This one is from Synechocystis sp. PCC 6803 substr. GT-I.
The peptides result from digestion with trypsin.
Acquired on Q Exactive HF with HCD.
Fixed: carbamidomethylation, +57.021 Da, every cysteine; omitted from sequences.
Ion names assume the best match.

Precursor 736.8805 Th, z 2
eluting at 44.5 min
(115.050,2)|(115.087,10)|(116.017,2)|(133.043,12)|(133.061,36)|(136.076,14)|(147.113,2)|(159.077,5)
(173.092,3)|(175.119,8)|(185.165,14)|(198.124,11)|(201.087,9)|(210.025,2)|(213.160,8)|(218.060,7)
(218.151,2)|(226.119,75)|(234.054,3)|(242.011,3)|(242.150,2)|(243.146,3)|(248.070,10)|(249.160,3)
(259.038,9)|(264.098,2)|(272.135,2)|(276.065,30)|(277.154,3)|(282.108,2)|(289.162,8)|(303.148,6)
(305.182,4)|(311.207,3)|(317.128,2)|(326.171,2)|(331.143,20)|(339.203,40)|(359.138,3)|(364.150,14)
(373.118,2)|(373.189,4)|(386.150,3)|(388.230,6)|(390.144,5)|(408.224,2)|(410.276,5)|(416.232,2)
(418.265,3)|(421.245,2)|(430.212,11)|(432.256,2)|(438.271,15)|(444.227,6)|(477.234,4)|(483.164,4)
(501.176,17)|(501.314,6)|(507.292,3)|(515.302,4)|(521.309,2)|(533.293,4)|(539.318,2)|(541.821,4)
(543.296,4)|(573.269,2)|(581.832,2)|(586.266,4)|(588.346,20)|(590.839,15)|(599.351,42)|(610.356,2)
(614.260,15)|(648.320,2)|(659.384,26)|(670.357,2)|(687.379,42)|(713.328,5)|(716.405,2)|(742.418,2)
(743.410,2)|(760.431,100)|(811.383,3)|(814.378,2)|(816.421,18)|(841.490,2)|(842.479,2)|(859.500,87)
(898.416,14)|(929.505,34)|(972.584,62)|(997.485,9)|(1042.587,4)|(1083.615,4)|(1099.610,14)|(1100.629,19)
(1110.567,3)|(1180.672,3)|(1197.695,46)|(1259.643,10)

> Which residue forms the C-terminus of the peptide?
Arginine (R)

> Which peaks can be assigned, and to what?
y7	760.431
y8	859.500
int. PQ	226.119
y9	972.584
y11	1197.695
y11++	599.351
int. PQL	339.203
b2	276.065
y6	659.384
y5	588.346
b4	501.176
b5	614.260
y11-NH3++	590.839
int. PQLV	438.271
int. LV-CO	185.165
immonium C(cam)	133.043
int. PQ-CO	198.124
a2	248.070
y1	175.119
y2	289.162
int. LV	213.160
y4	501.314
y3	388.230
int. AS	159.077
b6	713.328
y10-NH3	1083.615
y10-H2O++	541.821
a5	586.266
b4-H2O	483.164
y11-NH3	1180.672
int. TA	173.092
int. CPQ	386.150
y2-NH3	272.135
b3	373.118
y7-H2O	742.418
int. PQLVT	539.318
y7-NH3	743.410
int. QL	242.150
y12-H2O++	670.357
y8-NH3	842.479
y8-H2O++	421.245
y8-H2O	841.490
b7	814.378
int. PQLVTA	610.356

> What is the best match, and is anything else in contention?
DCPQLVTASLVNR
Assignment confidence: 0.99

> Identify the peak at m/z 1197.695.
Identity of m/z 1197.695: y11 - the last 11 residues (PQLVTASLVNR), charge 1+.

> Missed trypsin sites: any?
Zero missed sites.